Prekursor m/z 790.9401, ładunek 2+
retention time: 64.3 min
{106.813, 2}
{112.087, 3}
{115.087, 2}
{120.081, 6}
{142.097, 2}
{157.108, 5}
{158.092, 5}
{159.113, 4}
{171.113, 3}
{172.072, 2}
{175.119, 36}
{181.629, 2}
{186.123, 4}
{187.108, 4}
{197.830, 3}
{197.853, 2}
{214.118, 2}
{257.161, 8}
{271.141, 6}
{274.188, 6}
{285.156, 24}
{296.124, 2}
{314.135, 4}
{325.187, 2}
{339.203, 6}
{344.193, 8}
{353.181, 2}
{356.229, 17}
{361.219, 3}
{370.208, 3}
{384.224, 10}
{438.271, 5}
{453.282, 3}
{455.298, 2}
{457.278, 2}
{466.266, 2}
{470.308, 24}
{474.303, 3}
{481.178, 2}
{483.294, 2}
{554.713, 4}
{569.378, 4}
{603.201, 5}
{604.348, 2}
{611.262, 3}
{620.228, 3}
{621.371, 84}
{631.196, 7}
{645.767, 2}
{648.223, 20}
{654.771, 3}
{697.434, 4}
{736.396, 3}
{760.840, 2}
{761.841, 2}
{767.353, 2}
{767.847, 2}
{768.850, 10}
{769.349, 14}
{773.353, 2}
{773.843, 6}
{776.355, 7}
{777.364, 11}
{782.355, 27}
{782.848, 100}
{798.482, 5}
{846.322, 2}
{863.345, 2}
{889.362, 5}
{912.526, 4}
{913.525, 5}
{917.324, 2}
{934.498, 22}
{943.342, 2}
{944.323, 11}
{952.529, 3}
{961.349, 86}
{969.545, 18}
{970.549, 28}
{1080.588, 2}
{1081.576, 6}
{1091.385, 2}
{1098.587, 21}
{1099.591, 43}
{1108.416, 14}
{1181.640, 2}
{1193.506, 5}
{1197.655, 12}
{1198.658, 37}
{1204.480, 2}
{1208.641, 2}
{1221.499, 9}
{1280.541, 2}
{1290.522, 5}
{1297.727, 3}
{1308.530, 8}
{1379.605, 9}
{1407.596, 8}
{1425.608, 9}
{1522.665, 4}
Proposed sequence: LGNVVEGNTQVPVVR
Match confidence: 99%
Formula: C68H117N21O22
Mass error: -1.6 ppm
Bonds covered: 12 of 14
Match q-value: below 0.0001
Peak annotations: imm(R-NH3) (112.087), y1-H2O (157.108), y1-NH3 (158.092), b2 (171.113), y1 (175.119), a3 (257.161), internal GNV (271.141), y2 (274.188), b3 (285.156), internal QVP (325.187), y3-NH3 (356.229), internal GNVV (370.208), b4 (384.224), y4-NH3 (453.282), a5 (455.298), b5-NH3 (466.266), y4 (470.308), b5 (483.294), y5 (569.378), y6 (697.434), y7 (798.482), y8 (912.526), y9-NH3 (952.529), y9 (969.545), y10-H2O (1080.588), y10 (1098.587), y11 (1197.655)

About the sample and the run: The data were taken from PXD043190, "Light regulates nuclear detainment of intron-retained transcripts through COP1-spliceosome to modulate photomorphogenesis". The sample under study is from Arabidopsis thaliana. The sample: genotype: DCS2 overexpression (YFP tag); treatment: immunoprecipitation bait DCS2 (YFP tag). The digestion used trypsin. Data were collected with HCD fragmentation on Orbitrap Fusion.